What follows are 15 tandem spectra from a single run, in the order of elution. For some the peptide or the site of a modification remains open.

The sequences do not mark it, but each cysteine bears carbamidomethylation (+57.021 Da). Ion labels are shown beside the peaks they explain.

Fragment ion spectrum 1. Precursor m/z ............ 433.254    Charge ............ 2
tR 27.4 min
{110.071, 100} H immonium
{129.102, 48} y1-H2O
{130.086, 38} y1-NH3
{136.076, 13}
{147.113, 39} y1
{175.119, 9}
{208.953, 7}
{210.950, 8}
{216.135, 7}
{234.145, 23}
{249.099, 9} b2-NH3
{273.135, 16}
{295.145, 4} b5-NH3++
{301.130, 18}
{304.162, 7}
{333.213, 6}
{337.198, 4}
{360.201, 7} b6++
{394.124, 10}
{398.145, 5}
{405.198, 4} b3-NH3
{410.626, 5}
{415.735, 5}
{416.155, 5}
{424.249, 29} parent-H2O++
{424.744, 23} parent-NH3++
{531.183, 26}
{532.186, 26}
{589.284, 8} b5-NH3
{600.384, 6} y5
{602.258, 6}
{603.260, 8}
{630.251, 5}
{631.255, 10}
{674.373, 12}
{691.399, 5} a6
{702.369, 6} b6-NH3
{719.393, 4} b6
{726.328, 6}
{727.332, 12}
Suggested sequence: QHRPSLK, medium

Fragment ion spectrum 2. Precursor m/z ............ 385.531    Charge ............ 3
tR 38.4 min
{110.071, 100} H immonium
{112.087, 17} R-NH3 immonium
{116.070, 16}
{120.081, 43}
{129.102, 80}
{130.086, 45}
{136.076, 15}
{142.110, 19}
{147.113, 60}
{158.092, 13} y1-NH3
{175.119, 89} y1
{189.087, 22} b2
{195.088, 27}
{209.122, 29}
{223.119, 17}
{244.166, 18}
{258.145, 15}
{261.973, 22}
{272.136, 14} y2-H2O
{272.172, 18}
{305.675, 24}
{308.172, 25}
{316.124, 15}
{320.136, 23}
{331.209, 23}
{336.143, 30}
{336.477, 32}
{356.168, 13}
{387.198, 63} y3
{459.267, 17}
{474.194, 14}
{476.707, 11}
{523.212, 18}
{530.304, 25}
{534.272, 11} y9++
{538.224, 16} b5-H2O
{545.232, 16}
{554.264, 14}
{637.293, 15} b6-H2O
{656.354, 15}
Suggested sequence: STEHTVIPDR, fairly high
Calculated monoisotopic mass: 1153.5728 Da; Backbone bonds with an ion: 4 of 9; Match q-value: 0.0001

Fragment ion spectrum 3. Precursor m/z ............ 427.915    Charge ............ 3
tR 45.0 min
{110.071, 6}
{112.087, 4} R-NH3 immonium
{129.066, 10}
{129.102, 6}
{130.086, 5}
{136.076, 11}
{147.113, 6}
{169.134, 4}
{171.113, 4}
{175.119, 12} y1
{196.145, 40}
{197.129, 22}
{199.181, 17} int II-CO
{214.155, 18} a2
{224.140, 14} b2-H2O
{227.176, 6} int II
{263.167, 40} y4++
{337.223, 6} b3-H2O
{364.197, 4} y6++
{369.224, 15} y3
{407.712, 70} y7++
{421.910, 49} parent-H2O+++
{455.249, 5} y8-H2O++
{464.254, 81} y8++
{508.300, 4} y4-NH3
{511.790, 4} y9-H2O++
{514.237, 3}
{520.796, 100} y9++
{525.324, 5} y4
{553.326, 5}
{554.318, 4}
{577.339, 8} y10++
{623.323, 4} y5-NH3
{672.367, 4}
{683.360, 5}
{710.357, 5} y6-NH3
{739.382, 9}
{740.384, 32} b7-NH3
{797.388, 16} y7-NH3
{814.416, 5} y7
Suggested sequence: QIIISSDRPPR, high
Calculated monoisotopic mass: 1280.7201 Da; Backbone bonds with an ion: 8 of 10; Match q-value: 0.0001

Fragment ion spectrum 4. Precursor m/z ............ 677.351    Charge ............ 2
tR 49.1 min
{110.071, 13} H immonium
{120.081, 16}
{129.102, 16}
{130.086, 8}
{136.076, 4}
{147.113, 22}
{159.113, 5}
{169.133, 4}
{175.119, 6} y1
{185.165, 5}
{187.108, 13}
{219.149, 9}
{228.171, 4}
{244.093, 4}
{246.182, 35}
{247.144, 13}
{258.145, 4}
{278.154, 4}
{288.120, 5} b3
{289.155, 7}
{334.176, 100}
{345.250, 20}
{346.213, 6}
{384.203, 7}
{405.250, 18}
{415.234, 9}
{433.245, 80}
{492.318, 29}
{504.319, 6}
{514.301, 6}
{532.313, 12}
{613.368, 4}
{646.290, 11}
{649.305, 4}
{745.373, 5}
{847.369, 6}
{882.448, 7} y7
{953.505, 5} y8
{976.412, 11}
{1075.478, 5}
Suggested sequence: SAEIALVTHPCR, fairly high
Calculated monoisotopic mass: 1352.6871 Da; Backbone bonds with an ion: 4 of 11; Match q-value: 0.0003

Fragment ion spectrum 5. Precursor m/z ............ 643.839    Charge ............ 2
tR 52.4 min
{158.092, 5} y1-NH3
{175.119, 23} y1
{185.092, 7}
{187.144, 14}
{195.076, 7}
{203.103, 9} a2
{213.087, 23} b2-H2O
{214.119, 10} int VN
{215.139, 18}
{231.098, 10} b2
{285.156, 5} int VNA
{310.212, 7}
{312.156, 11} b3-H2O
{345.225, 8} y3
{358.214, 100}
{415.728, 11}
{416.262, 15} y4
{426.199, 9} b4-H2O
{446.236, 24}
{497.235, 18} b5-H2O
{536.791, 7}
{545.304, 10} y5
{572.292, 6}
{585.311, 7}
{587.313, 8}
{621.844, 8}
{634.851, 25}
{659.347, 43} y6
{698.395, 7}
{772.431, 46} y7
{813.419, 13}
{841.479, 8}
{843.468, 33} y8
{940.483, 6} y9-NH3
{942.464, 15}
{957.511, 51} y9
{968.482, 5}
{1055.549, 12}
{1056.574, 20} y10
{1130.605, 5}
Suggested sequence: ETVNALNEAGLR, high
Calculated monoisotopic mass: 1285.6626 Da; Backbone bonds with an ion: 9 of 11; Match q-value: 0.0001

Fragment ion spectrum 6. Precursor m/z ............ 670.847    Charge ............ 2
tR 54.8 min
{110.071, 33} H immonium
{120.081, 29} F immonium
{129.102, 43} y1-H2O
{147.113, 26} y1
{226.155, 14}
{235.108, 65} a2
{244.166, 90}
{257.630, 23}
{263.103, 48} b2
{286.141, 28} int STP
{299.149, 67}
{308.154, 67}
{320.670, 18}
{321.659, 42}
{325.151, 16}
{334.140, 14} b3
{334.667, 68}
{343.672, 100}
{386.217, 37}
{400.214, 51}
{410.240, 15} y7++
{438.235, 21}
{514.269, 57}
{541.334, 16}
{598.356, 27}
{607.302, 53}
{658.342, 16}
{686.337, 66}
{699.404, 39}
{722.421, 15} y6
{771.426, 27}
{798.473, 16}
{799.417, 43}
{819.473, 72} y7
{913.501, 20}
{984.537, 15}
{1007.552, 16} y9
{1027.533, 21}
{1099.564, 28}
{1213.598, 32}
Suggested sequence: DFASTPPHLLDK, fairly high
Calculated monoisotopic mass: 1339.6772 Da; Backbone bonds with an ion: 5 of 11; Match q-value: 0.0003
Likely also present: RGYHTAILDADVTGPSIPK (3+), giving y2 at 244.166, y5 at 541.334, y6 at 598.356, b6 at 686.337, y7 at 699.404, y8 at 798.473, b7 at 799.417, y9 at 913.501, y10 at 984.537, b9 at 1027.533, y11 at 1099.564, b11 at 1213.598

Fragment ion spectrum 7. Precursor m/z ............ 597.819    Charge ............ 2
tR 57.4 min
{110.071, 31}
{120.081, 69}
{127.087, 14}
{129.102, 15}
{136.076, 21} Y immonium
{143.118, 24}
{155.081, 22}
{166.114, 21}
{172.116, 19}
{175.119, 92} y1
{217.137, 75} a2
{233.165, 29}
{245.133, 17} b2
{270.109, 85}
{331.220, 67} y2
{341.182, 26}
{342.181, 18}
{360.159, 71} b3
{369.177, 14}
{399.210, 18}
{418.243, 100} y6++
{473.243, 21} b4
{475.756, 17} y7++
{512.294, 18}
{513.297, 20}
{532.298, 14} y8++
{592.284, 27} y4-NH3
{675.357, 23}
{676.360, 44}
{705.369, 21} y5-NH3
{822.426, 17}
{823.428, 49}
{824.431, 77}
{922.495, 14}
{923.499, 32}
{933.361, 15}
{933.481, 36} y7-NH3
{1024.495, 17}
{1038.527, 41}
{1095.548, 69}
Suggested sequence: MLDLLYDRR, high
Calculated monoisotopic mass: 1193.6227 Da; Backbone bonds with an ion: 6 of 8; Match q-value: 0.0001

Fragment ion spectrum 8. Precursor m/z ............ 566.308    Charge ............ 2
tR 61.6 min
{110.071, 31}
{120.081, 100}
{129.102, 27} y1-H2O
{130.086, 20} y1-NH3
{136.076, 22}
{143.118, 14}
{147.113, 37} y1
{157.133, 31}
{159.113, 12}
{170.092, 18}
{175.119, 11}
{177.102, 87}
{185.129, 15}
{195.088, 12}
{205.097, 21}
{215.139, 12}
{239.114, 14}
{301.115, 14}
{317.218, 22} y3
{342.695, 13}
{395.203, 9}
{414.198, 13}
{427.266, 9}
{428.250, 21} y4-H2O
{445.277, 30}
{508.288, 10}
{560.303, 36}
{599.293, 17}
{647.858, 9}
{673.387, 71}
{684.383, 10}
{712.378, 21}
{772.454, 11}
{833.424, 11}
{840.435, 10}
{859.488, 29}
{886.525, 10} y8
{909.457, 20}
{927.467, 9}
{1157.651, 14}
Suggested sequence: NMDLVIEAVK, fairly high
Calculated monoisotopic mass: 1130.6005 Da; Backbone bonds with an ion: 3 of 9; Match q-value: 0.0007
Likely also present: GFVTHGIQSVLDQGIK (3+), giving b2 at 205.097, y4 at 445.277, y5 at 560.303, b6 at 599.293, y6 at 673.387, b7 at 712.378, y7 at 772.454, b8 at 840.435, y8 at 859.488, b9 at 927.467, y11 at 1157.651

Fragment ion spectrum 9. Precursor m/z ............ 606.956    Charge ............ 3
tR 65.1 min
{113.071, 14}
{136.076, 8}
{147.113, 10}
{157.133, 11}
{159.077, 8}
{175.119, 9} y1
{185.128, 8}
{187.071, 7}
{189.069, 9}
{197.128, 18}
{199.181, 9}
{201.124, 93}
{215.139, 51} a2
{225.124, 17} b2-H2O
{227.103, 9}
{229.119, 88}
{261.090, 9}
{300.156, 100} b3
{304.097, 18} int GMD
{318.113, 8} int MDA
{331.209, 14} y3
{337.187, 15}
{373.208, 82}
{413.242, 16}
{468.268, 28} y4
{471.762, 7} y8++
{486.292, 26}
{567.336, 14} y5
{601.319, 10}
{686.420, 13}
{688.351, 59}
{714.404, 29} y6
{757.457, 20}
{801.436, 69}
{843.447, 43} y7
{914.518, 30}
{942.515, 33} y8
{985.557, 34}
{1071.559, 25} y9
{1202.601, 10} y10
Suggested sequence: ELGMDAMEVEFVHGVR, high
Calculated monoisotopic mass: 1817.8440 Da; Backbone bonds with an ion: 10 of 15; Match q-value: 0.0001
Likely also present: DLALISDLPEK (2+), giving y1 at 147.113, b2 at 229.119, y3 at 373.208, b4 at 413.242, y4 at 486.292, y5 at 601.319, y6 at 688.351, y7 at 801.436, y8 at 914.518, y9 at 985.557

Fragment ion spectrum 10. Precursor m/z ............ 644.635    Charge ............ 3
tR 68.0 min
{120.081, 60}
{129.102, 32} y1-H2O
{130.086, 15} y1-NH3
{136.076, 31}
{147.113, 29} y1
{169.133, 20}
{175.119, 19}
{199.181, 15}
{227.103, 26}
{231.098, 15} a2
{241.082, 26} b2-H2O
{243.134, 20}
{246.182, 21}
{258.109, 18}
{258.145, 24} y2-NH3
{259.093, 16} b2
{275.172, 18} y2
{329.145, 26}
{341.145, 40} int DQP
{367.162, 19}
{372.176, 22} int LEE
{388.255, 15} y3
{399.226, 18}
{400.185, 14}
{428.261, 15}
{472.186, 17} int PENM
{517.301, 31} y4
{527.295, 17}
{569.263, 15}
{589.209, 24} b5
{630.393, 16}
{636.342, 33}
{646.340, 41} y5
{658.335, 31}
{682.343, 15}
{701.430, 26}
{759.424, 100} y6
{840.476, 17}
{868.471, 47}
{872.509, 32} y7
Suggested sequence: EESDQPENMILEELQK, high
Calculated monoisotopic mass: 1930.8830 Da; Backbone bonds with an ion: 9 of 15; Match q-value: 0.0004

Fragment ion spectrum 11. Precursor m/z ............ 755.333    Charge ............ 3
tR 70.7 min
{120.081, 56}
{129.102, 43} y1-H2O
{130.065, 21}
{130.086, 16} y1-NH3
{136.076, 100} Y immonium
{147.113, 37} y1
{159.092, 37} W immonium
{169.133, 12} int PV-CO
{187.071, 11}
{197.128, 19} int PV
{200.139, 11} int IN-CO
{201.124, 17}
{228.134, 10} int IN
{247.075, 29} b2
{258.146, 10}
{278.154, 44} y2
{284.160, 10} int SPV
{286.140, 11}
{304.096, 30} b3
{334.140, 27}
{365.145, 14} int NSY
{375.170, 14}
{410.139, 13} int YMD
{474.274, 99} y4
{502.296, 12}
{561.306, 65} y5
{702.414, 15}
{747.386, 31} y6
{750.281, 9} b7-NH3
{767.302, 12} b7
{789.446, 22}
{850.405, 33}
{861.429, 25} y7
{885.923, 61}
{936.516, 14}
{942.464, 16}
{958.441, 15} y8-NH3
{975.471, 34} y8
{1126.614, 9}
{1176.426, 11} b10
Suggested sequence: MDGVNSYYMDINNWSPVMK, high
Calculated monoisotopic mass: 2262.9748 Da; Backbone bonds with an ion: 11 of 18; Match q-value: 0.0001

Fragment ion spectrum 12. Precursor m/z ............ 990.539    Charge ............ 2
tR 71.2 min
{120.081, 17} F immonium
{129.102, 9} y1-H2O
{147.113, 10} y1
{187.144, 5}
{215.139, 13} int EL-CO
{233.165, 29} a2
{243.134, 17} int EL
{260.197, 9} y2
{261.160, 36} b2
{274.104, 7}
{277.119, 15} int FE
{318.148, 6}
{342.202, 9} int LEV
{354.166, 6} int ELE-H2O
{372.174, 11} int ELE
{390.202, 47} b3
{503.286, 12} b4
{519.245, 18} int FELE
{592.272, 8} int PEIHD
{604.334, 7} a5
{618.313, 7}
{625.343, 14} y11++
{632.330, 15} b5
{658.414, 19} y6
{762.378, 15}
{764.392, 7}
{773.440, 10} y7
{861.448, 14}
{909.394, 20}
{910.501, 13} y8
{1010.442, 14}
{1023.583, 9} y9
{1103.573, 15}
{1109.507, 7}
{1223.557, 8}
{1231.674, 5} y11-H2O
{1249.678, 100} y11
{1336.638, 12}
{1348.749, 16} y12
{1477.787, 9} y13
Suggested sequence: LFELEVPEIHDGIVEIK, low / LFELEVPEIHDGLVEIK, low

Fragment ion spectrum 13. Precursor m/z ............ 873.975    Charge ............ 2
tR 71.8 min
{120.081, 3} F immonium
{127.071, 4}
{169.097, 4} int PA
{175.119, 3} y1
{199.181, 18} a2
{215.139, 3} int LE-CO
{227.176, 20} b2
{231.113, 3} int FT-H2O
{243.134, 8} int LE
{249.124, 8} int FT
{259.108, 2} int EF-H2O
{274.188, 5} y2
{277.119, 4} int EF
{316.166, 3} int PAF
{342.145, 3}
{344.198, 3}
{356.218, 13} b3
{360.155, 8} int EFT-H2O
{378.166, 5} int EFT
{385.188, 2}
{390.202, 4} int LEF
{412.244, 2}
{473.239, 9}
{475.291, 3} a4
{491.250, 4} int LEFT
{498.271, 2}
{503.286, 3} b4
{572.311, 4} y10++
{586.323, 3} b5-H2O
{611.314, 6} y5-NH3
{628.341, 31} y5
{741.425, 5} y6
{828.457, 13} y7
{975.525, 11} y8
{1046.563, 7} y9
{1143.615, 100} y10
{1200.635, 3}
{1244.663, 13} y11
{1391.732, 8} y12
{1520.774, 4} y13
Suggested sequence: ILEFTPAFSIPQEVR, high
Calculated monoisotopic mass: 1745.9352 Da; Backbone bonds with an ion: 11 of 14; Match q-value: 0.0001

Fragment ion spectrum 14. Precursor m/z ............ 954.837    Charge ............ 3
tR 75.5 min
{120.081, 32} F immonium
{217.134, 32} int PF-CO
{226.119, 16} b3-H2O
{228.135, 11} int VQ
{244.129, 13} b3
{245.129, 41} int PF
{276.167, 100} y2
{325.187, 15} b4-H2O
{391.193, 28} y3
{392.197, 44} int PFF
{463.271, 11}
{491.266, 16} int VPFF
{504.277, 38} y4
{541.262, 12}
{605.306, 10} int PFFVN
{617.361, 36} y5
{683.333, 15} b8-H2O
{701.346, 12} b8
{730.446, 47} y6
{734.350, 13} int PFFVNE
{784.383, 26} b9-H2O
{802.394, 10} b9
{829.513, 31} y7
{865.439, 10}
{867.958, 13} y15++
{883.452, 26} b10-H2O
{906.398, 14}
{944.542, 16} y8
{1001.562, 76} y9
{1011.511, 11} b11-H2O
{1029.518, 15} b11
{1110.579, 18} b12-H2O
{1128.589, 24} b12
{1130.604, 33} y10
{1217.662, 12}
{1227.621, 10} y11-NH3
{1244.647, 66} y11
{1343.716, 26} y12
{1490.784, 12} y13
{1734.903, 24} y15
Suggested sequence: AATVETGATVQVPFFVNEGDVLIIDTR, high
Calculated monoisotopic mass: 2861.4811 Da; Backbone bonds with an ion: 17 of 26; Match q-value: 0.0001

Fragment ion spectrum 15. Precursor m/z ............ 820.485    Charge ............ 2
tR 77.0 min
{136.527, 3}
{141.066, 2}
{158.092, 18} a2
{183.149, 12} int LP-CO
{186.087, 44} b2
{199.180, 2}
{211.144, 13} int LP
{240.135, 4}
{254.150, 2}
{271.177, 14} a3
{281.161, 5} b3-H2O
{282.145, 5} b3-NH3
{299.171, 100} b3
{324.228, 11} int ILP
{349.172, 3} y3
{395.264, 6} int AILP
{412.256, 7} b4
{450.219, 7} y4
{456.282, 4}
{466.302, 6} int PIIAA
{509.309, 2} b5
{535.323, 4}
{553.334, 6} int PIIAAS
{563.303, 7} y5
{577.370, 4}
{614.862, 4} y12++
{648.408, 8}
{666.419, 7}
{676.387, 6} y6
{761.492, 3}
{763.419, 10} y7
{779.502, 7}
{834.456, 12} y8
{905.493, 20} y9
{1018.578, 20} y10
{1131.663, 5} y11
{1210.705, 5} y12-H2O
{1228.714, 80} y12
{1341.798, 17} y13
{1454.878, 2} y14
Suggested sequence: NAILPIIAASLLTSDK, high
Calculated monoisotopic mass: 1638.9556 Da; Backbone bonds with an ion: 12 of 15; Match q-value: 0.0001

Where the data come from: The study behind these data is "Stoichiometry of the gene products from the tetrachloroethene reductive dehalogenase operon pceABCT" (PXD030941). This one is from Dehalobacter restrictus. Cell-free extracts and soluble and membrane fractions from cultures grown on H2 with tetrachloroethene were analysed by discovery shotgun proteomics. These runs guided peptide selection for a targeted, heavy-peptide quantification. Sonication lysis, ultracentrifugation into soluble and membrane fractions, RapiGest, reduction/alkylation, Trypsin/LysC digestion, C18 stage tip; nanoLC C18 150 min gradient on Orbitrap Exploris 480, DDA top10 HCD. Protein digestion was performed with trypsin. Instrument and fragmentation method: Orbitrap Exploris 480, HCD.